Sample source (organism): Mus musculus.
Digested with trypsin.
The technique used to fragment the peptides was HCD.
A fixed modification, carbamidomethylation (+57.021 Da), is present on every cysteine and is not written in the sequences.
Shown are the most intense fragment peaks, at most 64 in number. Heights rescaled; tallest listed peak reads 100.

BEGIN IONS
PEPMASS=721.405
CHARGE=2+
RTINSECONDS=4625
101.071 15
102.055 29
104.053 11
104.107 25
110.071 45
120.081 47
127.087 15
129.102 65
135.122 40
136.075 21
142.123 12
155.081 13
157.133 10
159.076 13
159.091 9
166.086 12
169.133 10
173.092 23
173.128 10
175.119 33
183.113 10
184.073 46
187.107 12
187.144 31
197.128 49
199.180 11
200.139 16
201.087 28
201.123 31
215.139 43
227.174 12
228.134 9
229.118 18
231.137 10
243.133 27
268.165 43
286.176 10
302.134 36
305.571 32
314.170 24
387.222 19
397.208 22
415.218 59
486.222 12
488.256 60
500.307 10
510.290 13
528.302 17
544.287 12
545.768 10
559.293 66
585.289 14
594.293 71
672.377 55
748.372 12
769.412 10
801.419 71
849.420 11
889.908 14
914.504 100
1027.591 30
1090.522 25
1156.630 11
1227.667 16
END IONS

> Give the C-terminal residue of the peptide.
Arginine [R].

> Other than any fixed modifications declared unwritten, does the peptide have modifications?
Nope.

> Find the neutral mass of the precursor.
Subtract 1.00728 from the m/z and multiply the result by 2: 1440.795 Da.

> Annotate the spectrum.
102.055 [imm. E] | 155.081 [internal TA-H2O] | 173.092 [internal TA] | 175.119 [y1] | 187.144 [a2] | 197.128 [b2-H2O] | 199.180 [internal IL-CO] | 201.087 [internal AE] | 215.139 [b2] | 227.174 [internal IL] | 243.133 [internal EI] | 268.165 [b3-H2O] | 286.176 [b3] | 302.134 [internal TAE] | 314.170 [internal AEI] | 387.222 [a4] | 397.208 [b4-H2O] | 415.218 [b4] | 488.256 [y5] | 500.307 [a5] | 510.290 [b5-H2O] | 528.302 [b5] | 559.293 [y6] | 672.377 [y7] | 801.419 [y8] | 914.504 [y9] | 1027.591 [y10] | 1156.630 [y11] | 1227.667 [y12]

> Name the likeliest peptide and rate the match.
* LTAEILELAGNAAR: 99%

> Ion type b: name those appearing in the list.
b2, b3, b4 and b5.